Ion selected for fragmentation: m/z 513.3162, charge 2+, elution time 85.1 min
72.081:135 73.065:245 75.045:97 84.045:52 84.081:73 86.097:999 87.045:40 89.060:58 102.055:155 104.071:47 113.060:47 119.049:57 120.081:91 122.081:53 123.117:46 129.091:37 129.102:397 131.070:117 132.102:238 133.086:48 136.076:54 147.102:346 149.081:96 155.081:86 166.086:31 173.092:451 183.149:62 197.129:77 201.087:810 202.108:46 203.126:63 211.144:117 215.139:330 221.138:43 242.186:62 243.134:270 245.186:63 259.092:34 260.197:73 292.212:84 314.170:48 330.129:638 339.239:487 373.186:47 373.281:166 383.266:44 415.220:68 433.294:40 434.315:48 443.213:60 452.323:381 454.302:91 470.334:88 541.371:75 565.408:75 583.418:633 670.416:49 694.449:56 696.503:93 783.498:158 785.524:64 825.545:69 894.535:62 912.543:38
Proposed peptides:
* AEEIPLKIL	very high
PTMs: none; Error: +1.0 ppm; Intensity explained: 66%; Bond coverage: 6 of 8; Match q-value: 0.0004; Protein: Insulin-like growth factor 2 mRNA-binding protein 2 (IGF2BP2, Q9Y6M1); Species: Homo sapiens; Precursor neutral mass: 1024.618 Da; Order not fixed by the main ion series: A1-E2, P5-L6
Peak annotations: 84.045 is imm E-H2O; 84.081 is imm K-NH3; 86.097 is imm L/I; 102.055 is imm E; 132.102 is y1; 173.092 is a2; 183.149 is internal-IP-CO; 201.087 is b2; 211.144 is internal-IP; 215.139 is internal-EI-CO; 242.186 is internal-LK; 243.134 is internal-EI; 245.186 is y2; 259.092 is internal-EE; 292.212 is y5(2+); 330.129 is b3; 339.239 is internal-PLK; 373.281 is y3; 415.220 is a4; 443.213 is b4; 452.323 is internal-IPLK; 583.418 is y5; 696.503 is y6; 825.545 is y7; 894.535 is b8

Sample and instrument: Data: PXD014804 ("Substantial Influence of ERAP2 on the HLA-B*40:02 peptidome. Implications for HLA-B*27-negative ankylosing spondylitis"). Sample organism: Homo sapiens. Sample conditions: strain: HMy2.C1R transfected with HLA-B*40:02; material: B lymphoblastoid cells; extract: HLA class I-bound peptides (W6/32 immunoaffinity, acid elution). Which protease was used? None; the peptides were measured undigested. Peptides were fragmented with HCD and the spectra were recorded on Q Exactive.